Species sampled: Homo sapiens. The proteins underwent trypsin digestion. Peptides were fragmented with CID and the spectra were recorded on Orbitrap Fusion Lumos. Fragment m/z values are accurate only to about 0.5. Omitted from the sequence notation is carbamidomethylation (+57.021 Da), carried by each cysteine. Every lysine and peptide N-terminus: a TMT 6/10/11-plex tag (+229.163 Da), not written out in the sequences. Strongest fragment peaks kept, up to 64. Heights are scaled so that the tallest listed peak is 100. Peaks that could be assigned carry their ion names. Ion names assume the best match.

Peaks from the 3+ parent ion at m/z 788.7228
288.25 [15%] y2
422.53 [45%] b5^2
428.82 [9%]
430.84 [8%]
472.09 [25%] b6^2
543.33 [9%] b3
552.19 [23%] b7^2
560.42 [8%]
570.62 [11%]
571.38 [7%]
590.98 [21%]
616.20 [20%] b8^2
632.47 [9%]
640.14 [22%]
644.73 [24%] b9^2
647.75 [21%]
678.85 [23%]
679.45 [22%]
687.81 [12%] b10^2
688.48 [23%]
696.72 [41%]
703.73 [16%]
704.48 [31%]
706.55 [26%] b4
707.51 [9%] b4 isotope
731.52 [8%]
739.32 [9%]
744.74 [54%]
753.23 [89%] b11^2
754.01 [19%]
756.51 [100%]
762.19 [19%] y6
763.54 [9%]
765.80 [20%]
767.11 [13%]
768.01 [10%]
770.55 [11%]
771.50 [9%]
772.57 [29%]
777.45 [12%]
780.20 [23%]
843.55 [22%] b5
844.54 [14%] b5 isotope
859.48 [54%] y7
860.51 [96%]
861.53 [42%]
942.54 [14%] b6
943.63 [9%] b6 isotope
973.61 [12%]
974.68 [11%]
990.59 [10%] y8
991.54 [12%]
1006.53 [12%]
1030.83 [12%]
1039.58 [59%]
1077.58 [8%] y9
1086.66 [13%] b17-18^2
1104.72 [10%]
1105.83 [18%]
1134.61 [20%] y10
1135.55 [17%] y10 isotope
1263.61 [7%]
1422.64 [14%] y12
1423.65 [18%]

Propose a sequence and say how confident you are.
LLSYHVCQGSMPTEEDLR (firm, 99%)

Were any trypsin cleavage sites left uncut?
No missed cleavages.

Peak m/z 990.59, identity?
mz=990.59; ion=y8; description=the last 8 residues (MPTEEDLR), charge 1+